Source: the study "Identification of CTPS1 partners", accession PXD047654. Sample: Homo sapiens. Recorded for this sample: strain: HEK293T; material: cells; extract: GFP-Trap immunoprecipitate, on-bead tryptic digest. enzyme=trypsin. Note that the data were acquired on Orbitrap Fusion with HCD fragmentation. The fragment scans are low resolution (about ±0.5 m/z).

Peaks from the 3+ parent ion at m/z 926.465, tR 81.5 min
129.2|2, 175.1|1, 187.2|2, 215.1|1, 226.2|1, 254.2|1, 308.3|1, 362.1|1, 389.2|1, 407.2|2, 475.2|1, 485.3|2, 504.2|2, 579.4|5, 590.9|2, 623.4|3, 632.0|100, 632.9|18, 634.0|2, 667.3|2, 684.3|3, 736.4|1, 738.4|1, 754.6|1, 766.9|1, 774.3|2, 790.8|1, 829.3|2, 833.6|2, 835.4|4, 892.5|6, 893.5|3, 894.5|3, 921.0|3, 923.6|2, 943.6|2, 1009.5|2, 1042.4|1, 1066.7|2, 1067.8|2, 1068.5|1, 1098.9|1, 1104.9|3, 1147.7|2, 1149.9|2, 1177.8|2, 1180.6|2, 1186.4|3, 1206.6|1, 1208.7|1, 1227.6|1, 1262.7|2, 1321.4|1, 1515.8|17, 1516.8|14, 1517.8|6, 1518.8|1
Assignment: HGLVPFAFVRFEDPRDAEDAIYGR - 0.90
Share of listed intensity explained: 57%
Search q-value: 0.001
Species: Homo sapiens
Observed mass: 2776.373 Da
Matched peaks: 579.4: y5, 632.0: y11++, 1186.4: y20++, 1515.8: b13, 1147.7: y10-H2O, 623.4: a6, 1516.8: b13 isotope